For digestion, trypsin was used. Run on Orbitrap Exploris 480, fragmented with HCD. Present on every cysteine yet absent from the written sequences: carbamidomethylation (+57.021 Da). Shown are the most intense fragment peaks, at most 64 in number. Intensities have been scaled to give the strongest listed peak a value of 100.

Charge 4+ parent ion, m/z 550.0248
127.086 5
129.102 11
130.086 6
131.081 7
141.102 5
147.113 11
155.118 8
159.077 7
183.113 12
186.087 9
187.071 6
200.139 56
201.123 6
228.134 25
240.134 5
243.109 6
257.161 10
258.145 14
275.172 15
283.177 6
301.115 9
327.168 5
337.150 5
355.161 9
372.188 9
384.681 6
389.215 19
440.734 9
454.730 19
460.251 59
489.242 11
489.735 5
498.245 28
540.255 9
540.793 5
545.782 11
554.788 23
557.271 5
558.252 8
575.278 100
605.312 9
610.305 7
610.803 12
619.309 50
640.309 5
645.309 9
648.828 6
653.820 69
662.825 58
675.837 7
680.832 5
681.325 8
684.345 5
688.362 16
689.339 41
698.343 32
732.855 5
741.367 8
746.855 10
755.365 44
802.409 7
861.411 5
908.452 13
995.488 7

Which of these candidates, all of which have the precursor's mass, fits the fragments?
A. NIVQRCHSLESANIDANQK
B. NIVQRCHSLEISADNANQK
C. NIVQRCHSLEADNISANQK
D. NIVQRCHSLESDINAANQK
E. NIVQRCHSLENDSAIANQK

The answer is A. Matching b and y ions: 17 for A, 12 for B, 12 for C, 13 for D and 12 for E.

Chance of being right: 0.99
Assignments: 129.102 y1-18, 130.086 y1-17, 131.081 int SA-28, 147.113 y1, 159.077 int SA, 183.113 int SL-18, 186.087 int AN, 187.071 int DA, 200.139 a2, 201.123 int SL, 228.134 b2, 243.109 int NQ, 257.161 y2-18, 258.145 y2-17, 275.172 y2, 301.115 int DAN, 372.188 y3-17, 389.215 y3, 454.730 b7^2, 460.251 y4, 489.242 b8-18^2, 489.735 b8-17^2, 498.245 b8^2, 545.782 b9-18^2, 554.788 b9^2, 557.271 y5-18, 558.252 y5-17, 575.278 y5, 610.305 b10-18^2, 619.309 b10^2, 653.820 b11-18^2, 662.825 b11^2, 688.362 y6, 689.339 b12-18^2, 698.343 b12^2, 746.855 b13-17^2, 755.365 b13^2, 802.409 y7, 908.452 b7, 995.488 b8